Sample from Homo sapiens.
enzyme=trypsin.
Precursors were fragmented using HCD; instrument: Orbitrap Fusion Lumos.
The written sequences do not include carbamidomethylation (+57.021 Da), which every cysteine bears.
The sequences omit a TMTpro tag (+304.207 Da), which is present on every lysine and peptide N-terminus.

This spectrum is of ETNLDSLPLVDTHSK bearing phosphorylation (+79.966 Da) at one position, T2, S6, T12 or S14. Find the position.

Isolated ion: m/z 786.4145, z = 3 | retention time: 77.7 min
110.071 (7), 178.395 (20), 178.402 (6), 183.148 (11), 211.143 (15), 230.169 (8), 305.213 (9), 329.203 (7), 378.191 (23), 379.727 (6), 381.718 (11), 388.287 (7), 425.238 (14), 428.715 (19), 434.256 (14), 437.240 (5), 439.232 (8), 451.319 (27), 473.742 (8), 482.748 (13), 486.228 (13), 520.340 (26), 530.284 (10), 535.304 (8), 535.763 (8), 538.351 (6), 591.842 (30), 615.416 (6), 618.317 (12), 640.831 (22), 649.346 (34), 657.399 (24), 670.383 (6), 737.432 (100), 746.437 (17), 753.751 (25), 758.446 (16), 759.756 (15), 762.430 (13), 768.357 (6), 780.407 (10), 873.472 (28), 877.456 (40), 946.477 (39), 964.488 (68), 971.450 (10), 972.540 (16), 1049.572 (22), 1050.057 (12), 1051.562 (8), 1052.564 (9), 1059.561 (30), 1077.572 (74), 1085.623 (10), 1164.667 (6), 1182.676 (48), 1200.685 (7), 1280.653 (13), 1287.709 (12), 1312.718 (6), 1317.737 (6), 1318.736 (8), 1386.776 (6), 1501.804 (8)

Ion evidence (y3++ at 378.191 and y2 at 618.317) fits S14, not T12. Looking at y3++ at 378.191, b6 at 964.488 and b7 at 1077.572, the match is with S14, not with S6. A fit to b5 at 877.456, b6 at 964.488 and b7 at 1077.572 is obtained with S14 and not with T2. The site of modification is S14; the peptide is ETNLDSLPLVDTHS[+79.9663]K.

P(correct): 0.99
Fragment matches:
110.071,imm. H
183.148,int(LP-CO)
211.143,int(LP)
305.213,tag ion
329.203,y3-H3PO4++
378.191,y3++
379.727,y4-H3PO4++
425.238,int(PLVD)
428.715,y4++
434.256,b1
437.240,y5-H3PO4++
451.319,y1
486.228,y5++
520.340,y2-H3PO4
535.304,b2
535.763,y6++
591.842,y8-H3PO4++
618.317,y2
640.831,y8++
649.346,b3
657.399,y3-H3PO4
753.751,precursor-H3PO4+++
758.446,y4-H3PO4
762.430,b4
780.407,precursor-H2O+++
873.472,y5-H3PO4
877.456,b5
946.477,b6-H2O
964.488,b6
971.450,y5
972.540,y6-H3PO4
1049.572,a7
1059.561,b7-H2O
1077.572,b7
1085.623,y7-H3PO4
1182.676,y8-H3PO4
1280.653,y8
1287.709,b9
1386.776,b10
1501.804,b11